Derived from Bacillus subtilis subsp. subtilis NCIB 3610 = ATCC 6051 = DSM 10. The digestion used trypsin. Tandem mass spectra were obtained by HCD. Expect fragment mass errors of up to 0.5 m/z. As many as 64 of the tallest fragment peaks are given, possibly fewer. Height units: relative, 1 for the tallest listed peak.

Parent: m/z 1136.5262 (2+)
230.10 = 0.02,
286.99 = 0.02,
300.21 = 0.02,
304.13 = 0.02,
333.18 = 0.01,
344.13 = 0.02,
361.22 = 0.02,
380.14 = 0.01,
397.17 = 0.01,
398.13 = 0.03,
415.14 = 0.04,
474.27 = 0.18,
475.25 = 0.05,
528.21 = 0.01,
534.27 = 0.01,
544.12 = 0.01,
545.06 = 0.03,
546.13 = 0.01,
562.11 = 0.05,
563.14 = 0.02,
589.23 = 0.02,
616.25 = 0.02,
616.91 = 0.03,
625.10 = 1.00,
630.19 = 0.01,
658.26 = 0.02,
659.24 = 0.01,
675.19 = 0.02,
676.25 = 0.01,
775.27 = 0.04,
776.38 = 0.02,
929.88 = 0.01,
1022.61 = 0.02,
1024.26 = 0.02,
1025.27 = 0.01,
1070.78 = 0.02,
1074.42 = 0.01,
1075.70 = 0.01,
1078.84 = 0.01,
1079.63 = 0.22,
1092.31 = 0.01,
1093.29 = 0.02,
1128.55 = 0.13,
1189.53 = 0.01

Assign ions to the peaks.
230.10 → b2
286.99 → b3
398.13 → b4-NH3
415.14 → b4
474.27 → y3
475.25 → y3 13C
545.06 → b5-NH3
546.13 → b5-NH3 13C
562.11 → b5
563.14 → b5 13C
589.23 → y4
625.10 → y9++
658.26 → b6-NH3
659.24 → b6-NH3 13C
675.19 → b6
676.25 → b6 13C

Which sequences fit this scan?
DNGQFISFDPNYREDLWR
Certainty: near certain, 99%